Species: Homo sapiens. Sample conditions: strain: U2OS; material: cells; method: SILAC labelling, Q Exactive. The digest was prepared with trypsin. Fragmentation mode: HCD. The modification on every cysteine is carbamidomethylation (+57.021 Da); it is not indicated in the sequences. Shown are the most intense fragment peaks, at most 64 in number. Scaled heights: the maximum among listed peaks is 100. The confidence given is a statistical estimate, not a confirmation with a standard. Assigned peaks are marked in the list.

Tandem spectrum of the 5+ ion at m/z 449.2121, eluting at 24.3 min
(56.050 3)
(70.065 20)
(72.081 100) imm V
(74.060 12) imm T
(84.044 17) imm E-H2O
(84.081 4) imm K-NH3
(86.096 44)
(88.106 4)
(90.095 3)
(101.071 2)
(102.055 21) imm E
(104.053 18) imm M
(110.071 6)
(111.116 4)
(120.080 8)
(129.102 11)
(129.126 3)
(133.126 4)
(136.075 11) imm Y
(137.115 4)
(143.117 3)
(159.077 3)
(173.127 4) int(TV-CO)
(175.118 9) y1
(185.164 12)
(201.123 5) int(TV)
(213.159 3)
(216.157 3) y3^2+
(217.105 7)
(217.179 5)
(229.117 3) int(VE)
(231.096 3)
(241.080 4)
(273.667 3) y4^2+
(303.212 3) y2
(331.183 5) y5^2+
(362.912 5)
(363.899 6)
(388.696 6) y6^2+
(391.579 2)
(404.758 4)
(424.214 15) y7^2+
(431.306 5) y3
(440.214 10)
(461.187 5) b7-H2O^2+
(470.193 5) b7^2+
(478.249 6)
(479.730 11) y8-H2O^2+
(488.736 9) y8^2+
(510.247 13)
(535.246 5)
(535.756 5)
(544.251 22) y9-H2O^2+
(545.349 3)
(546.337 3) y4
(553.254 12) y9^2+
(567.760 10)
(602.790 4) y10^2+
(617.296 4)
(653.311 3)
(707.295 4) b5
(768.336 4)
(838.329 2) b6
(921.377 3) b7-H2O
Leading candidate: YREEEMTVVEEADDDKKR
Assignment confidence: confident
Other contenders: none
Mods: none
Formula: C92H148N26O37S
Bonds covered: 13 of 17